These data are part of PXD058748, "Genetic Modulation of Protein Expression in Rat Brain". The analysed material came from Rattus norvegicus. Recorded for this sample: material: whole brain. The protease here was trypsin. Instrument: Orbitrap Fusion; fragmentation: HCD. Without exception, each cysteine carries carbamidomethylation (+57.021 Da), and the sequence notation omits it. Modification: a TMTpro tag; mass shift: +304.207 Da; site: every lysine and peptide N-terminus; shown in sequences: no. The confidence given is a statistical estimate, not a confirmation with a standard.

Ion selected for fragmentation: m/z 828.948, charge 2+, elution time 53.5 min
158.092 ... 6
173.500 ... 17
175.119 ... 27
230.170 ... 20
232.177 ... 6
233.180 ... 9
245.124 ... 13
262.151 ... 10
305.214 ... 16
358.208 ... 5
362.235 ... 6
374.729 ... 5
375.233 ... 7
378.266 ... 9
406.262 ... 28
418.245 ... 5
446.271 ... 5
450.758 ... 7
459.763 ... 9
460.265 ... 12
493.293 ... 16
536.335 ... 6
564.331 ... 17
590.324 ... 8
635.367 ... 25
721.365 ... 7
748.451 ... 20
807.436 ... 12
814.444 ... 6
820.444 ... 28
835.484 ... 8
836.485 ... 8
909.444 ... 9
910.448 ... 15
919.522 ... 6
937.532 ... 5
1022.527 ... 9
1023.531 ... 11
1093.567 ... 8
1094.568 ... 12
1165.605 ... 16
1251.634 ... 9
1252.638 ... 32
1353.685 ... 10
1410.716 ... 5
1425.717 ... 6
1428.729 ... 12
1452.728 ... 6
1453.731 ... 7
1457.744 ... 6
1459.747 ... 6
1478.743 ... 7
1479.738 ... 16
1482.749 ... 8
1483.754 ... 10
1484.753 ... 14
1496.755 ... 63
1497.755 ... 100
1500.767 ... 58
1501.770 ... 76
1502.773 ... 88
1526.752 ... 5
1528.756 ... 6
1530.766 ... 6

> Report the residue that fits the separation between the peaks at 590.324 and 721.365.
Taking the difference yields 131.041, in agreement with methionine (M), residue mass 131.040.

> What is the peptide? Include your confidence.
TSAALSTMGSAISR, 0.99

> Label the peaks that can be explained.
175.119 = y_1 | 262.151 = y_2 | 375.233 = y_3 | 446.271 = y_4 | 590.324 = y_6 | 721.365 = y_7 | 909.444 = y_9 | 1022.527 = y_10 | 1093.567 = y_11 | 1251.634 = y_13 | 406.262 = b_1 | 493.293 = b_2 | 564.331 = b_3 | 635.367 = b_4 | 748.451 = b_5 | 835.484 = b_6 | 158.092 = y_1-NH3 | 245.124 = y_2-NH3 | 358.208 = y_3-NH3 | 378.266 = a_1 | 536.335 = a_3 | 305.214 = tag ion | 836.485 = b_6 iso1 | 1023.531 = y_10 iso1

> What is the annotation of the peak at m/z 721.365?
m/z 721.365, ion y_7, the last 7 residues (MGSAISR), charge 1+.

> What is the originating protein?
Tumor protein D54 (Tpd52l2, Q6PCT3), residues 140 to 153.

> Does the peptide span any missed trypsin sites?
No missed cleavages.